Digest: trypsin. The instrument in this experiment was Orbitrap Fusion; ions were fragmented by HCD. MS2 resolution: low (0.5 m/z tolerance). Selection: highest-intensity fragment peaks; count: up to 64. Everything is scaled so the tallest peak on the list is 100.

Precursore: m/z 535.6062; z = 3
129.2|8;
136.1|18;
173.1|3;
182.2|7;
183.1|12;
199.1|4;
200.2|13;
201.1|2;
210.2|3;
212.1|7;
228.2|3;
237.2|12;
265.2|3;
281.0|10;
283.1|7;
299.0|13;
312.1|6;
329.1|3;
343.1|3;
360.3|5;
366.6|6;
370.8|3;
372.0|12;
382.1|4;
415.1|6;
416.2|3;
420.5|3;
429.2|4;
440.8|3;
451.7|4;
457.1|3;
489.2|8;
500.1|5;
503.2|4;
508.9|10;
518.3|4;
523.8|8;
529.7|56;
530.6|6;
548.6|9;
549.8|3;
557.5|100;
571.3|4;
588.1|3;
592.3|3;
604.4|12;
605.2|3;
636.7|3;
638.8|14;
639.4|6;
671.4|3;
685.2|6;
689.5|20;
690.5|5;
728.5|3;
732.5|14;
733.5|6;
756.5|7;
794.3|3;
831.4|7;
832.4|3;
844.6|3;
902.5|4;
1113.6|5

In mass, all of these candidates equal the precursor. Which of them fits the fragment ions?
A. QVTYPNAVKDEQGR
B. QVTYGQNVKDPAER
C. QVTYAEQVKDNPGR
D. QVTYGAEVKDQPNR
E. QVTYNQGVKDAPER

A, peptide QVTYPNAVKDEQGR.

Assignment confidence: 99%
Labelled peaks:
136.1,Imm-Y
200.2,a2
210.2,b2-H2O
228.2,b2
360.3,y3
372.0,y10^3
489.2,y4
508.9,y9^2
529.7,parent-H2O^3
548.6,y10-H2O^2 or y10-NH3^2
557.5,y10^2
571.3,b5-H2O
604.4,y5
605.2,y5+i
638.8,y11^2
689.5,y12^2
732.5,y6
733.5,y6+i
831.4,y7
832.4,y7+i
902.5,y8
1113.6,y10